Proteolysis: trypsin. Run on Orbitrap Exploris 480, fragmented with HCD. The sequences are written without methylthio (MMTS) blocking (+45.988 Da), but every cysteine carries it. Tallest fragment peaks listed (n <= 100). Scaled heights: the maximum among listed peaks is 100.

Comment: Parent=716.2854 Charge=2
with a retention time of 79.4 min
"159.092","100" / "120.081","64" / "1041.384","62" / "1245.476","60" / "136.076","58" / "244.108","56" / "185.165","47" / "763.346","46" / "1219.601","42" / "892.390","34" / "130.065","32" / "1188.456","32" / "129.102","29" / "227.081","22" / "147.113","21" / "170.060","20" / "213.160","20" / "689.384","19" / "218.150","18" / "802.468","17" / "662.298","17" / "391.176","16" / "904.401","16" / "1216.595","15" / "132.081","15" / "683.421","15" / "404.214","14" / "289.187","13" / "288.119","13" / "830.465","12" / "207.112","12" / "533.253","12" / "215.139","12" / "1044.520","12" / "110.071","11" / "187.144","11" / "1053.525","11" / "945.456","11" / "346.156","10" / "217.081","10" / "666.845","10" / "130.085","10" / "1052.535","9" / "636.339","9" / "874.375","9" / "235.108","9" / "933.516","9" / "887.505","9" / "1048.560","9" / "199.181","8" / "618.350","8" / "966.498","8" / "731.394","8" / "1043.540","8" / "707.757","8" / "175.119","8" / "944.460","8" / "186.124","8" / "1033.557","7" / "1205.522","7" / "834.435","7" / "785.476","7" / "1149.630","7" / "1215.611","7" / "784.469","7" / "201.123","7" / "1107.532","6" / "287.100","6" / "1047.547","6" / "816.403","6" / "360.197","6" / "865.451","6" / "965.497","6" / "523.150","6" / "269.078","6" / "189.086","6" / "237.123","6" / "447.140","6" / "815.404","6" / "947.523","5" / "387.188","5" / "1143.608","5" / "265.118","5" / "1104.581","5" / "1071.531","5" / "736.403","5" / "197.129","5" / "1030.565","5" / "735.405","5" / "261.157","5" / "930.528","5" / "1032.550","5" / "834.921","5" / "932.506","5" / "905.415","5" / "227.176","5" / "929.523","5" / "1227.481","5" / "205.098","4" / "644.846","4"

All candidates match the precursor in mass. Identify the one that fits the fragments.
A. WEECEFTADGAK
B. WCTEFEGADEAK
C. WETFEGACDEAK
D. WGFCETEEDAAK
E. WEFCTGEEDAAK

D fits best.

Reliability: 0.99
Matched peaks: y1 147.113; y2 218.150; y3 289.187; y4 404.214; y5 533.253; y6 662.298; y7 763.346; y8 892.390; y9 1041.384; y10 1188.456; y11 1245.476; b2 244.108; b3 391.176; y1-H2O 129.102; y1-NH3 130.085; y2-NH3 201.123; y4-NH3 387.188; y8-H2O 874.375; internal GF 205.098; immonium F 120.081; immonium W 159.092